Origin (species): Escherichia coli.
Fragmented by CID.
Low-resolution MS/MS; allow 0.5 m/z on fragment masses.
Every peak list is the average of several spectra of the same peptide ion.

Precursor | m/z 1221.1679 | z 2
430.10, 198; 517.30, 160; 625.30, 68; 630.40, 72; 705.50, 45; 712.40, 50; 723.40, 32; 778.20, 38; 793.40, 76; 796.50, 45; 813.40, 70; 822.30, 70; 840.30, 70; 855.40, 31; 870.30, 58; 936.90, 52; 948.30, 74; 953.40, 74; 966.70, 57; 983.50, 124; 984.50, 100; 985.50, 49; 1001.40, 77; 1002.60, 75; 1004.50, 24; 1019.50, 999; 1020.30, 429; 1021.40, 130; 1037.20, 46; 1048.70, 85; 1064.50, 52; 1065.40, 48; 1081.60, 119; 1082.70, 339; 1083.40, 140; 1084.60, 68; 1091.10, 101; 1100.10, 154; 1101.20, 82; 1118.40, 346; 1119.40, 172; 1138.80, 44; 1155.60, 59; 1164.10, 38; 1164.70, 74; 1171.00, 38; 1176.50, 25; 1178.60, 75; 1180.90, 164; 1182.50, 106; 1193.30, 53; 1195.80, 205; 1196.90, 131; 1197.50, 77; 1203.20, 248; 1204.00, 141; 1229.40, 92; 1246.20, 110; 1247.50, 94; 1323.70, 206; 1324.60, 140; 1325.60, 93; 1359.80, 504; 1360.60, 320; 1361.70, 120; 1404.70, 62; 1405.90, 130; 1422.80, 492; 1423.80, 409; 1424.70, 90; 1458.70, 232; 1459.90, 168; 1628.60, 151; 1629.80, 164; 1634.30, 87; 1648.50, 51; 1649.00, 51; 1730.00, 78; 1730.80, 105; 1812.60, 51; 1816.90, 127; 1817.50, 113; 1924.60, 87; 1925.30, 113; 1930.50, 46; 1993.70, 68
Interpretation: NKPATLSTGLVIQVPEYLSPGEK [very high]
Elemental formula: C110H181N27O35
Matched intensity: 55%
Bond coverage: 15 of 22
Taxon: Escherichia coli
Stretches of unproven order: P3-L6, P15-E16, P20-K23
Identified fragments: 430.10 y4 | 517.30 y5 | 630.40 y6 | 793.40 y7 | 1019.50 y9 | 1118.40 y10 | 1359.80 y12 | 1458.70 y13 | 1730.00 y16 | 1816.90 y17 | 1100.10 y21++ | 1164.10 y22++ | 625.30 b6 | 712.40 b7 | 813.40 b8 | 870.30 b9 | 983.50 b10 | 1082.70 b11 | 1195.80 b12 | 1323.70 b13 | 1422.80 b14 | 1649.00 b16 | 1001.40 y9-H2O | 1091.10 y21-H2O++ | 796.50 b8-NH3 | 1064.50 b11-H2O | 1178.60 b12-NH3 | 1404.70 b14-H2O | 1405.90 b14-NH3 | 984.50 b10 isotope | 1119.40 y10 isotope | 1196.90 b12 isotope | 1324.60 b13 isotope | 1423.80 b14 isotope